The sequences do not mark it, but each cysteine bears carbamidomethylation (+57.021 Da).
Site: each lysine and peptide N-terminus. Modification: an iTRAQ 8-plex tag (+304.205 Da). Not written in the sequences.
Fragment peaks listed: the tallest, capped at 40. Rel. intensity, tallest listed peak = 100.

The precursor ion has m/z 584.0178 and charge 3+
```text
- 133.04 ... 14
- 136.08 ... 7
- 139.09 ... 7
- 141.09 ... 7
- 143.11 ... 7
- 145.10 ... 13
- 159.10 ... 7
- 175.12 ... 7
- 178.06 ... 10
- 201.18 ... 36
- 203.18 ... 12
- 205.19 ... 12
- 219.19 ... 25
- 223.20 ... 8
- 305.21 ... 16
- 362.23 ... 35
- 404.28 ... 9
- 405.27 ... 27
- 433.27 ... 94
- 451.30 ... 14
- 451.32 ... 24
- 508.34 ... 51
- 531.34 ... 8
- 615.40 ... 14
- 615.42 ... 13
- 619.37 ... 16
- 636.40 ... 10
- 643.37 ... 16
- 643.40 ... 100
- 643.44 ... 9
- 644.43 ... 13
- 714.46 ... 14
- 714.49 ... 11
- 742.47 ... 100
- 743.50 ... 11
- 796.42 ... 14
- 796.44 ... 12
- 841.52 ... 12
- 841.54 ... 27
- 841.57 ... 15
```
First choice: GAPLVVICQGK - high, 99%
PTMs: only the fixed ones | Elemental formula: C64[13C]14H136N20[15N]2O20S | Calculated mass: 1749.0432 Da | Mass error: -6.7 ppm | Share of listed intensity explained: 62% | Bonds covered: 9 of 10 | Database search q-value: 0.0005 | Protein match: Amidohydrolase-related domain-containing protein (DPYSL3, A0ABI7Z0G8) | Protein positions: 558-568 | Protein's organism: Felis catus
Labelled peaks:
- 133.04: imm(C(cam))
- 305.21: whole tag
- 362.23: b(1)
- 405.27: a(2)
- 433.27: b(2)
- 451.32: y(1)
- 508.34: y(2)
- 619.37: y(3)-NH3
- 636.40: y(3)
- 643.40: b(4)
- 742.47: b(5)
- 796.42: y(4)
- 841.54: b(6)

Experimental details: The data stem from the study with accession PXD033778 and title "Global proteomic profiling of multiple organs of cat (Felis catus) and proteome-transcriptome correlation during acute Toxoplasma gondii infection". Sample species: Felis catus. Sample conditions: time: 7 days post-infection. Enzyme: trypsin. Instrument used: TripleTOF 5600.